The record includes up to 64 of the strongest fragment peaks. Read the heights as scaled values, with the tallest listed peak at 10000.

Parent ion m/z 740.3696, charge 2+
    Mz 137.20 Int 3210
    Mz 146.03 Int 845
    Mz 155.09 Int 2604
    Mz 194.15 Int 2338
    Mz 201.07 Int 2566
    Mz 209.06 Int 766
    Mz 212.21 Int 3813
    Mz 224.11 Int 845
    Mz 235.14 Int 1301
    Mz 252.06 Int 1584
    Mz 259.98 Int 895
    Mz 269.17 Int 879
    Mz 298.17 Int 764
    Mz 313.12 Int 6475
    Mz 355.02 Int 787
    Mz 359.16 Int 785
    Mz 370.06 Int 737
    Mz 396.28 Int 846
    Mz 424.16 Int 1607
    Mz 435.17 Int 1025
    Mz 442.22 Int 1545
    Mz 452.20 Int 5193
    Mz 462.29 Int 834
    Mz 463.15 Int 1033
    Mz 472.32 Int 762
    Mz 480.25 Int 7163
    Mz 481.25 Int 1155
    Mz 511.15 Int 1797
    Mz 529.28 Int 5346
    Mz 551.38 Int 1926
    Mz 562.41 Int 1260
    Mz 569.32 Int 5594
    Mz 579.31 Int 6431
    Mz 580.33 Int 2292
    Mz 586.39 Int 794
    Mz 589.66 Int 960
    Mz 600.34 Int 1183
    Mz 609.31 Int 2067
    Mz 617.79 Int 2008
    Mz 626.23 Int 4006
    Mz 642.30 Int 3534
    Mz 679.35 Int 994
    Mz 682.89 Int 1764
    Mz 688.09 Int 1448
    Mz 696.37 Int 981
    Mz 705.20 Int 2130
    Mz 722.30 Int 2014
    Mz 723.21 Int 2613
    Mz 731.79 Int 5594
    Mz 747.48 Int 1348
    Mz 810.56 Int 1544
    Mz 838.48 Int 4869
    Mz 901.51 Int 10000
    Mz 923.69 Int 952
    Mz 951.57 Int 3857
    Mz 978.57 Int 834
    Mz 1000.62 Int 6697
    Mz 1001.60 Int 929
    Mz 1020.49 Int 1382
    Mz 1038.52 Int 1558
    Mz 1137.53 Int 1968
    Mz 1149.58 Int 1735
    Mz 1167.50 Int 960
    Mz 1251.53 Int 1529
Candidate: DLNHVC[Carbamidomethyl]VISETGK[Label:13C(6)15N(2)], 99%
Mods: carbamidomethylation on C6 and a heavy SILAC label on K13
Elemental formula: C55[13C]6H102N16[15N]2O22S
Precursor mass error: -2.2 ppm
From protein: Hypoxanthine-guanine phosphoribosyltransferase (HPRT1, P00492)
Location: 201-213
Species: Homo sapiens
Order taken from the database: none
Peak identities: {"137.20": "y1-H2O", "155.09": "y1", "194.15": "y2-H2O", "201.07": "a2", "212.21": "y2", "313.12": "y3", "370.06": "b6^2+", "424.16": "y4-H2O", "442.22": "y4", "452.20": "a4", "462.29": "b4-H2O", "463.15": "b4-NH3", "480.25": "b4", "481.25": "b4 isotope", "529.28": "y5", "551.38": "a5", "562.41": "b5-NH3", "569.32": "y10^2+", "579.31": "b5", "580.33": "b5 isotope", "626.23": "y11^2+", "642.30": "y6", "682.89": "y12^2+", "722.30": "b6-NH3", "731.79": "prec-H2O^2+", "838.48": "b7", "901.51": "y8", "951.57": "b8", "1000.62": "y9", "1001.60": "y9 isotope", "1020.49": "b9-H2O", "1038.52": "b9", "1137.53": "y10", "1149.58": "b10-H2O", "1167.50": "b10", "1251.53": "y11 or b11-NH3"}

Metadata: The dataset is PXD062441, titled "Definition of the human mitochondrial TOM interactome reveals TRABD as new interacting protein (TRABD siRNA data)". organism=Homo sapiens. Recorded for this sample: strain: HEK293 Flp-In T-REx; material: whole cell lysate; medium: SILAC DMEM high glucose with 10% dialyzed FBS; time: 72 h after siRNA transfection; silac mix: TRABD siRNA versus non-targeting siRNA. enzyme=trypsin. The instrument was Orbitrap Ascend, and the fragmentation method was HCD. The fragment scans are low resolution (about ±0.5 m/z).